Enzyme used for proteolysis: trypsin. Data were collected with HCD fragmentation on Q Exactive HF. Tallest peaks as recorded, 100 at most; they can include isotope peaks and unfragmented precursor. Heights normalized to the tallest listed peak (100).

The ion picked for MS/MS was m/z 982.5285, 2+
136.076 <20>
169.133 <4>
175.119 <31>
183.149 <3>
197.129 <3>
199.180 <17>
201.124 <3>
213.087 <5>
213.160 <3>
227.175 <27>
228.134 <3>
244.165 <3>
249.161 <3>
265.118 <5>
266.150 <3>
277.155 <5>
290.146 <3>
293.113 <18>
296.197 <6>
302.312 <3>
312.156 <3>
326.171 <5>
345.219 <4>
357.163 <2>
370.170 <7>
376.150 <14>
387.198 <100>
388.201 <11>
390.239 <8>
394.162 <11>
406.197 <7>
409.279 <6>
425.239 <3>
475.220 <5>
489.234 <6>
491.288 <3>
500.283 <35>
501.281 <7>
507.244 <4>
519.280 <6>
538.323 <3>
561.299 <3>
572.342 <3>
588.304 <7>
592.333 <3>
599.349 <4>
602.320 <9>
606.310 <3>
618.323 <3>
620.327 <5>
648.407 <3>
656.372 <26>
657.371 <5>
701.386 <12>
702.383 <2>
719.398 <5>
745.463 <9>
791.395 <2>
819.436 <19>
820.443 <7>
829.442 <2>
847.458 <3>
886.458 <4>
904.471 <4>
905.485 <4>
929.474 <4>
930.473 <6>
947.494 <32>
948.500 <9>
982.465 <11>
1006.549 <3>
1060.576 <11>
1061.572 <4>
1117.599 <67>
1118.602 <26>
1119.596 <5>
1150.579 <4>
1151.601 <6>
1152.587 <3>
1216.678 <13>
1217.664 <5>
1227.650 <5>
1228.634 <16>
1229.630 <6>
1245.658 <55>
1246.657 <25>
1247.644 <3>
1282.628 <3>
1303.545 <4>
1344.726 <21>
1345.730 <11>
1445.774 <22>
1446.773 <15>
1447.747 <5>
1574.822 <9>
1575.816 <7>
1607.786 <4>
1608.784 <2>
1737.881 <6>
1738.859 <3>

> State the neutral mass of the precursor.
The neutral mass is 1963.042 Da, from (m/z − 1.00728) × 2.

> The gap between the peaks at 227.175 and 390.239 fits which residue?
The step is 163.064; tyrosine (Y) has residue mass 163.063 and matches it.

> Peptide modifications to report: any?
No.

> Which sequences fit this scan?
LLYETVQGIQYGVIPDR
How sure: very strong
Lower-ranked matches: none

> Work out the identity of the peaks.
136.076 [imm Y]; 175.119 [y1]; 199.180 [a2]; 201.124 [TV internal]; 213.087 [PD internal]; 213.160 [VI internal]; 227.175 [b2]; 228.134 [VQ internal]; 249.161 [LY-28 internal]; 265.118 [YE-28 internal]; 277.155 [LY internal]; 290.146 [y2]; 293.113 [YE internal]; 326.171 [IPD internal]; 370.170 [y3-17]; 376.150 [YET-18 internal]; 387.198 [y3]; 388.201 [y3 M+1]; 390.239 [b3]; 394.162 [YET internal]; 406.197 [LYE internal]; 425.239 [VIPD internal]; 491.288 [a4]; 500.283 [y4]; 501.281 [y4 M+1]; 507.244 [LYET internal]; 519.280 [b4]; 592.333 [a5]; 599.349 [y5]; 602.320 [b5-18]; 620.327 [b5]; 656.372 [y6]; 657.371 [y6 M+1]; 701.386 [b6-18]; 719.398 [b6]; 819.436 [y7]; 820.443 [y7 M+1]; 829.442 [b7-18]; 847.458 [b7]; 886.458 [b8-18]; 904.471 [b8]; 930.473 [y8-17]; 947.494 [y8]; 948.500 [y8 M+1]; 1060.576 [y9]; 1061.572 [y9 M+1]; 1117.599 [y10]; 1118.602 [y10 M+1]; 1119.596 [y10 M+2]; 1227.650 [y11-18]; 1228.634 [y11-17]; 1229.630 [y11-17 M+1]; 1245.658 [y11]; 1246.657 [y11 M+1]; 1344.726 [y12]; 1345.730 [y12 M+1]; 1445.774 [y13]; 1446.773 [y13 M+1]; 1447.747 [b13-17]; 1574.822 [y14]; 1575.816 [y14 M+1]; 1737.881 [y15]

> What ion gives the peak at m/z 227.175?
The identity of the m/z 227.175 peak is b2: the first 2 residues (LL), charge 1+.